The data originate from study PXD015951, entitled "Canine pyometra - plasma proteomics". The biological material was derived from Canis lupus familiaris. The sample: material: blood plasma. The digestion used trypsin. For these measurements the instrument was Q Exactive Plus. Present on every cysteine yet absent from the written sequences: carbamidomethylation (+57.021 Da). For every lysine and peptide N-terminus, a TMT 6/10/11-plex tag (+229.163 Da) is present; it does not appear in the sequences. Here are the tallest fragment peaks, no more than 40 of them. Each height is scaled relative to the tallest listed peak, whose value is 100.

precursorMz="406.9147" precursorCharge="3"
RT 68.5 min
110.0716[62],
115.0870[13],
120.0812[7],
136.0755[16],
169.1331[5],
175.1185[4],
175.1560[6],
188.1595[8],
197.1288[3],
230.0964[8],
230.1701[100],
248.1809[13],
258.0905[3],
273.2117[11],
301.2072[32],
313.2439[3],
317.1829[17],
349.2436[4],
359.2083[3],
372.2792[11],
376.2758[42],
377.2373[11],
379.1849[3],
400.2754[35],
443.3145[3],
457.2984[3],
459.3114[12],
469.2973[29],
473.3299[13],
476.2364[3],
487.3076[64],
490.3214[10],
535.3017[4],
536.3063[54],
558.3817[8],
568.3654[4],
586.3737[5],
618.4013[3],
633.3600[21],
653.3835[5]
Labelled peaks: 376.2758 y(1), 536.3063 y(2), 633.3600 y(3), 317.1829 y(3)^2+, 301.2072 b(1), 400.2754 b(2), 487.3076 b(3), 586.3737 b(4), 469.2973 b(3)-H2O, 568.3654 b(4)-H2O, 273.2117 a(1), 372.2792 a(2), 459.3114 a(3), 558.3817 a(4), 169.1331 internal VP-CO, 197.1288 internal VP, 230.0964 internal PC-CO, 258.0905 internal PC, 230.1701 intact tag
Best match: AVSVPCK 99%
Elemental formula: C48[13C]8H97N11[15N]2O14S
Precursor error: +1.2 ppm
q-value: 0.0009
Precursor neutral mass: 1217.722 Da